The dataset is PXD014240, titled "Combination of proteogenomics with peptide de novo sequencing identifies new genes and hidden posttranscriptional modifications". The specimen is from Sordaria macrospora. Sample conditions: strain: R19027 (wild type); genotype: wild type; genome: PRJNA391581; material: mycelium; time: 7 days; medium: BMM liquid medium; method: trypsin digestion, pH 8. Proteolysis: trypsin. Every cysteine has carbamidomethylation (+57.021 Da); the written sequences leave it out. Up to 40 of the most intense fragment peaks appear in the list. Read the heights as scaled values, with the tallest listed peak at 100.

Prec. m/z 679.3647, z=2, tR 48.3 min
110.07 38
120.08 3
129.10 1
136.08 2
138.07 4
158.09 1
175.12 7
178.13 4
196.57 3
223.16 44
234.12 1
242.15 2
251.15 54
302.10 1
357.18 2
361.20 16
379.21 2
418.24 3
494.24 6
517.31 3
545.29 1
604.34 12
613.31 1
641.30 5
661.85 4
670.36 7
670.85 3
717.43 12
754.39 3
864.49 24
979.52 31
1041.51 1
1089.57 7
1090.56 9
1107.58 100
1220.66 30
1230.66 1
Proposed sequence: HLQDFLSVTAAR, near certain
PTMs: none
Elemental formula: C60H96N18O18
Error: -0.1 ppm
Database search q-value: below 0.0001
Species: Sordaria macrospora
Fragment annotation: 175.12 [y1] | 418.24 [y4] | 517.31 [y5] | 604.34 [y6] | 717.43 [y7] | 864.49 [y8] | 979.52 [y9] | 1107.58 [y10] | 1220.66 [y11] | 251.15 [b2] | 379.21 [b3] | 494.24 [b4] | 641.30 [b5] | 754.39 [b6] | 158.09 [y1-17] | 1089.57 [y10-18] | 1090.56 [y10-17] | 545.29 [y10-18^2] | 361.20 [b3-18] | 223.16 [a2] | 613.31 [a5] | 670.36 [precursor-18^2] | 670.85 [precursor-17^2] | 242.15 [internal LQ] | 357.18 [internal LQD] | 110.07 [imm H] | 120.08 [imm F]